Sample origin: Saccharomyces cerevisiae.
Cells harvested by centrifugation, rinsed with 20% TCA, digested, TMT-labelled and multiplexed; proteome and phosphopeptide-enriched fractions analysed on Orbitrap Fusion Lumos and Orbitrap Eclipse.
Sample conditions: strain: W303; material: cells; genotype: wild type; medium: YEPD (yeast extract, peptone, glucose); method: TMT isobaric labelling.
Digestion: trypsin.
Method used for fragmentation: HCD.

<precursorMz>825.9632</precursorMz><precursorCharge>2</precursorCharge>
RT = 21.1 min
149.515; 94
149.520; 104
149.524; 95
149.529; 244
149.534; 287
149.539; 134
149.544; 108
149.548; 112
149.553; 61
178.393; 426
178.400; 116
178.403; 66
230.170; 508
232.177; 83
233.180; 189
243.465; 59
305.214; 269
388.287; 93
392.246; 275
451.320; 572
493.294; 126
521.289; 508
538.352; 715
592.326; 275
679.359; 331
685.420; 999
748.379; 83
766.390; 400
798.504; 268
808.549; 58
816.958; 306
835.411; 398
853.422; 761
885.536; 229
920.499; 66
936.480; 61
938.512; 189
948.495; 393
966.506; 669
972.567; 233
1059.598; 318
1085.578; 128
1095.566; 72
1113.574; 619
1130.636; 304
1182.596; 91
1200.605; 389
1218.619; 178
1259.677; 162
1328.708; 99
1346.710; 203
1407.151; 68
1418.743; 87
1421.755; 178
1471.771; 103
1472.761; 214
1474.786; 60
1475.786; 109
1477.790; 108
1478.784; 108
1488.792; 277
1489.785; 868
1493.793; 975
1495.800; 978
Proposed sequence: (+304.21)-SEASSSIFSK(+304.21)
Match confidence: confident
Mods: a TMTpro tag on the N-terminus and a TMTpro tag on K10; Chemical formula: C60[13C]14H121N13[15N]4O24; Intensity explained: 57%; Source protein: Protein STB3 (STB3, Q12427); Position in protein: 18-27; Precursor neutral mass: 1649.912 Da; Residues the ladder does not order: none
Matched peaks:
305.214: tag ion
392.246: b1
451.320: y1
493.294: a2
521.289: b2
538.352: y2
592.326: b3
679.359: b4
685.420: y3
748.379: b5-H2O
766.390: b5
798.504: y4
816.958: p-H2O(2+)
835.411: b6-H2O
853.422: b6
885.536: y5
938.512: a7
948.495: b7-H2O
966.506: b7
972.567: y6
1059.598: y7
1085.578: a8
1095.566: b8-H2O
1113.574: b8
1130.636: y8
1182.596: b9-H2O
1200.605: b9
1259.677: y9